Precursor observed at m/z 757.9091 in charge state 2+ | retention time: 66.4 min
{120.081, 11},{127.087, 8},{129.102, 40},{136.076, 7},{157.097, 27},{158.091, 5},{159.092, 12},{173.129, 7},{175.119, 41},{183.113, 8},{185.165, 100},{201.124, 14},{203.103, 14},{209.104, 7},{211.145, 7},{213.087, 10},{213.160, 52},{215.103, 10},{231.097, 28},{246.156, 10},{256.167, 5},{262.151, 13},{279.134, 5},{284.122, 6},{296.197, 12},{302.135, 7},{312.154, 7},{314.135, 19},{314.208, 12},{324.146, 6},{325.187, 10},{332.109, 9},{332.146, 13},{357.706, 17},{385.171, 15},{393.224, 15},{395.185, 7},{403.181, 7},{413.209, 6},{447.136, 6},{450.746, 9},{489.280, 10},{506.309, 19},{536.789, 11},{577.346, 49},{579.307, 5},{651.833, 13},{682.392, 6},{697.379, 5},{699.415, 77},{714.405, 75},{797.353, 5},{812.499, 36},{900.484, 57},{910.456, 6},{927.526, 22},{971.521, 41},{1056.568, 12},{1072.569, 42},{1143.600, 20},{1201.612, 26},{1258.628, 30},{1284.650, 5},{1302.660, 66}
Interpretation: IVTETAWHALFAR (firm)
Chemical formula: C71H107N19O18
Theoretical neutral mass: 1513.8041 Da
Matched intensity: 69%
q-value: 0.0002
Taxon: Salpingoeca rosetta
Observed mass: 1513.804 Da
Ion assignments: immonium F at 120.081, y1-NH3+ at 158.091, immonium W at 159.092, int. VT-CO at 173.129, y1+ at 175.119, int. VT-H2O at 183.113, a2+ at 185.165, int. VT at 201.124, int. TE-CO at 203.103, int. HA at 209.104, int. TE-H2O at 213.087, b2+ at 213.160, int. TE at 231.097, y2+ at 246.156, int. ETA-H2O at 284.122, b3-H2O+ at 296.197, int. ETA at 302.135, int. TET-H2O at 314.135, b3+ at 314.208, int. WH at 324.146, int. TET at 332.146, y6++ at 357.706, y3+ at 393.224, int. AWH at 395.185, int. TETA at 403.181, y7++ at 450.746, y4-NH3+ at 489.280, y4+ at 506.309, y9++ at 536.789, y5+ at 577.346, y11++ at 651.833, y6-NH3+ at 697.379, y6+ at 714.405, y7+ at 900.484, y8+ at 971.521, y9+ at 1072.569, y10+ at 1201.612, y11-H2O+ at 1284.650, y11+ at 1302.660

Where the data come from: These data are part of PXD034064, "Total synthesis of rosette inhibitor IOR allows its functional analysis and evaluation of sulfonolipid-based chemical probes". Digestion protease: trypsin.